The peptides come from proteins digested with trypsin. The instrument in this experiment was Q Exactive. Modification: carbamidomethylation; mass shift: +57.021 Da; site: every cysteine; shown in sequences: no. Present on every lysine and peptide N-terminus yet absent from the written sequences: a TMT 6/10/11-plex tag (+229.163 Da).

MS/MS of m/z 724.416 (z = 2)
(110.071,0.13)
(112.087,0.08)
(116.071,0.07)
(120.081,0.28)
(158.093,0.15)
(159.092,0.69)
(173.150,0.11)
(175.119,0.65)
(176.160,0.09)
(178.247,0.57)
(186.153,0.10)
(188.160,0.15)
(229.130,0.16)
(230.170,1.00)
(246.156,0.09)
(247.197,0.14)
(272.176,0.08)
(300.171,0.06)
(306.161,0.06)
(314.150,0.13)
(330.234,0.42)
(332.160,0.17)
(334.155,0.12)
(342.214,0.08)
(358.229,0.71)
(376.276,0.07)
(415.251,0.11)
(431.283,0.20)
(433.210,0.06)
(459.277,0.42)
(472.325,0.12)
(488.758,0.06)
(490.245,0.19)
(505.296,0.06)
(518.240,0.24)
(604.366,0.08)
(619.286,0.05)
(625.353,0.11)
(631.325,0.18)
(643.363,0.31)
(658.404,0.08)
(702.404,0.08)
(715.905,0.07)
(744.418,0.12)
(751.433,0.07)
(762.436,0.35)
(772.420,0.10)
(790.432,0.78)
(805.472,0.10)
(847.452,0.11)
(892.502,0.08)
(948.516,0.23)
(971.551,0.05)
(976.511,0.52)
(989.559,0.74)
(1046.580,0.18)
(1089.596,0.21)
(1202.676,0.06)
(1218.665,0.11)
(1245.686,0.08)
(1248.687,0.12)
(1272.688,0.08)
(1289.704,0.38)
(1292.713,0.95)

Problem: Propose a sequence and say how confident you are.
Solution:
* QTPSFWILAR - 0.99

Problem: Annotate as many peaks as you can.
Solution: 175.119: y1; 246.156: y2; 472.325: y4; 658.404: y5; 805.472: y6; 892.502: y7; 989.559: y8; 358.229: b1; 459.277: b2; 643.363: b4; 790.432: b5; 976.511: b6; 1089.596: b7; 1202.676: b8; 158.093: y1-NH3; 229.130: y2-NH3; 342.214: y3-NH3; 971.551: y8-H2O; 625.353: b4-H2O; 772.420: b5-H2O; 330.234: a1; 431.283: a2; 762.436: a5; 948.516: a6; 715.905: p-NH3^2; 272.176: internal WI-CO; 300.171: internal WI; 306.161: internal FW-CO; 314.150: internal PSF-H2O; 332.160: internal PSF; 334.155: internal FW; 433.210: internal TPSF; 518.240: internal PSFW; 631.325: internal PSFWI; 112.087: R-NH3 immonium; 120.081: F immonium; 159.092: W immonium; 230.170: cleaved tag

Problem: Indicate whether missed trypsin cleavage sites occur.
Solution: The peptide contains none.

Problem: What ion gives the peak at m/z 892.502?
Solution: It is y7 at m/z 892.502: the last 7 residues (SFWILAR), charge 1+.

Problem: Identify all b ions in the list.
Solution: b1, b2, b4, b5, b6, b7 and b8.